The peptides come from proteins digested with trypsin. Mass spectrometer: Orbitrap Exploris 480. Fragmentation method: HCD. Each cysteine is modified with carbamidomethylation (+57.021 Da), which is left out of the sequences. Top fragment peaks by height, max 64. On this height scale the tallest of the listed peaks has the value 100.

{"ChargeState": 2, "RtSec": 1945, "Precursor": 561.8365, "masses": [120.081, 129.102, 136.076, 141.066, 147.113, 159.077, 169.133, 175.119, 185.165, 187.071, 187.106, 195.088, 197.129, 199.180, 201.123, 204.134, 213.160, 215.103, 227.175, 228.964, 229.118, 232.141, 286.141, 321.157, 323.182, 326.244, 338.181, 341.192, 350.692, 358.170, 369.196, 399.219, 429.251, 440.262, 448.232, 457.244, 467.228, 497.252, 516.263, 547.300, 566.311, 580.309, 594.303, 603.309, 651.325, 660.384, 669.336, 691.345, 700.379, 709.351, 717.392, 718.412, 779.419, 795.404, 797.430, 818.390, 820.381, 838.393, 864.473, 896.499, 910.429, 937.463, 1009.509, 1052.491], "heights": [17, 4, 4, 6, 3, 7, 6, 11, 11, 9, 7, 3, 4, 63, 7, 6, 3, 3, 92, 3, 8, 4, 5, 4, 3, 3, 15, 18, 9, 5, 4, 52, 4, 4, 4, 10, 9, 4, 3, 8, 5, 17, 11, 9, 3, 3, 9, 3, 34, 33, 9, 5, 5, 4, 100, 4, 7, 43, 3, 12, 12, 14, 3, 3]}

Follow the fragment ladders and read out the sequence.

Precursor record: m/z 561.8365 | charge 2+ | neutral mass 1121.658 Da.

The y ladder begins at 19.018 (water plus a proton) and is read from the C-terminus:
y1 147.113: +128.095 = K
y2 204.134: +57.021 = G
y3 341.192: +137.058 = H
y4 440.262: +99.070 = V
y6 700.379: +260.117 = maybe L/I + M(+15.99), or P + Y; order not shown
y7 797.430: +97.051 = P
y8 896.499: +99.069 = V
From the end of the y ladder to the whole peptide (MH+): 226.17 = a mass that would fit L/I + L/I

For the b series, read from the N-terminus and start from a proton (1.007):
b2 227.175: +226.168 = a mass that would fit L/I + L/I
b3 326.244: +99.069 = V

That gives (226.168 Da)VP(260.117 Da)VHGK; these steps do not settle the rest.

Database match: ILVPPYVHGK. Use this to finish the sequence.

226.168 Da is IL, whose residues add up to 226.168.
260.117 Da is PY, whose residues add up to 260.116.
The whole peptide comes to 1121.660 Da, against 1121.658 measured.

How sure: 0.99
What each peak is: y1 147.113, y2 204.134, y3 341.192, y4 440.262, y6 700.379, y6++ 350.692, y7 797.430, y7++ 399.219, y8 896.499, b2 227.175, b3 326.244, y1-H2O 129.102, y2-NH3 187.106, y3-H2O 323.182, a2 199.180, int VP-CO 169.133, int LV-CO 185.165, int HG 195.088, int VP 197.129, int LV 213.160, int VPPY 457.244, int PYVH 497.252, int PPYVH 594.303, int PPYVHG 651.325, imm(Y) 136.076
Apparently also in the isolation window: ADVEEIEYR (2+, m/z 562.27): y1 175.119, b2 187.071, b3 286.141, y2 338.181, y3 467.228, y4 580.309, y5 709.351, y6 838.393, y7 937.463, y8 1052.491